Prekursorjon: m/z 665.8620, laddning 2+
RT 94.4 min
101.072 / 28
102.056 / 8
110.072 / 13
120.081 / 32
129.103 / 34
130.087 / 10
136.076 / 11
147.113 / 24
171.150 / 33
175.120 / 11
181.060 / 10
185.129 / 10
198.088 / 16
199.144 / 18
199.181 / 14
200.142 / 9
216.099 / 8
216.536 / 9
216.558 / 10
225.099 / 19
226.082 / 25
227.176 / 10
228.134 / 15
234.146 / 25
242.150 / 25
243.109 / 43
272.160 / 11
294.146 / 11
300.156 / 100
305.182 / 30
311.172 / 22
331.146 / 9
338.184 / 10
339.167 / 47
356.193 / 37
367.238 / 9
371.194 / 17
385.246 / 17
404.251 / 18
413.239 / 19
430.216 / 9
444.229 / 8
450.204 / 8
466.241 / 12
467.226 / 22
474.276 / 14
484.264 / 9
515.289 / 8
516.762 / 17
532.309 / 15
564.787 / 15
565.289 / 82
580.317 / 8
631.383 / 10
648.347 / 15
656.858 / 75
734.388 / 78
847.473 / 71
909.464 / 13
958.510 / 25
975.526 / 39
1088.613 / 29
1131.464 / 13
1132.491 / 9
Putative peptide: QNLQLCVQVASK
How sure: 0.50
Also possible: QNLQICVQVASK (0.50)
I/L variants: identical fragment masses.
Annotated peaks for the leading candidate:
147.113,y_1
234.146,y_2
305.182,y_3
404.251,y_4
532.309,y_5
631.383,y_6
734.388,y_7
847.473,y_8
975.526,y_9
1088.613,y_10
243.109,b_2
356.193,b_3
129.103,y_1-H2O
130.087,y_1-NH3
958.510,y_9-NH3
225.099,b_2-H2O
226.082,b_2-NH3
338.184,b_3-H2O
339.167,b_3-NH3
466.241,b_4-H2O
467.226,b_4-NH3
909.464,b_8-H2O
101.072,a_1
656.858,precursor-H2O 2+
200.142,internal NL-CO
228.134,internal NL
242.150,internal LQ
331.146,internal CVQ
430.216,internal CVQV
444.229,internal QLCV

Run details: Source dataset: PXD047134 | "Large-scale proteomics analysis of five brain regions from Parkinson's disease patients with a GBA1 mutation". Sample source (organism): Homo sapiens. Conditions of this sample: material: brain tissue; clinical group: idiopathic Parkinson's disease. Protease used: trypsin. The spectra come from Q Exactive HF, and fragmentation was by HCD.